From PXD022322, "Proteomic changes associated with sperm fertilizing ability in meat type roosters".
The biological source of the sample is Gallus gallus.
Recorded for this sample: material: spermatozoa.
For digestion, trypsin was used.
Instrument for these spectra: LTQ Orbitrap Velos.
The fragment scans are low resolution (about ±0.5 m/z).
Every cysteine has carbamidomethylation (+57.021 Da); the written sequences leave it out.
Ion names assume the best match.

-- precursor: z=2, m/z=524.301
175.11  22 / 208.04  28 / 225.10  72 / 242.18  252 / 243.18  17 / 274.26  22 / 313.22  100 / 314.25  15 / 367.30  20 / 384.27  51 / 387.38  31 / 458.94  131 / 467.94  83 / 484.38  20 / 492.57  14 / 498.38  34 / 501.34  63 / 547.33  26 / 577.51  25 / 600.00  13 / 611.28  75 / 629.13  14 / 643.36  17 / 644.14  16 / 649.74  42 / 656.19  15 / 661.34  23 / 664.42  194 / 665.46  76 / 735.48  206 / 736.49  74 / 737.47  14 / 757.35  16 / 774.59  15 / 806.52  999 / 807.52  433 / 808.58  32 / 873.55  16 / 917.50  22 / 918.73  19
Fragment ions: 175.11 -> y1+; 225.10 -> b2-NH3+; 242.18 -> b2+; 274.26 -> y2+; 313.22 -> b3+; 367.30 -> b4-NH3+; 384.27 -> b4+; 387.38 -> y3+; 467.94 -> y8++; 484.38 -> y4-NH3+; 501.34 -> y4+; 547.33 -> b5+; 643.36 -> b6-H2O+; 661.34 -> b6+; 664.42 -> y5+; 665.46 -> y5+ isotope; 735.48 -> y6+; 736.49 -> y6+ isotope; 806.52 -> y7+; 807.52 -> y7+ isotope; 873.55 -> b8+; 917.50 -> y8-NH3+
Proposed peptides:
* LQAAYNLVR	0.99
Elemental formula: C47H78N14O13
Monoisotopic mass: 1046.5873 Da
Bonds covered: 8 of 8
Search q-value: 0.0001
Neutral mass: 1046.587 Da
Order not shown by the fragments: none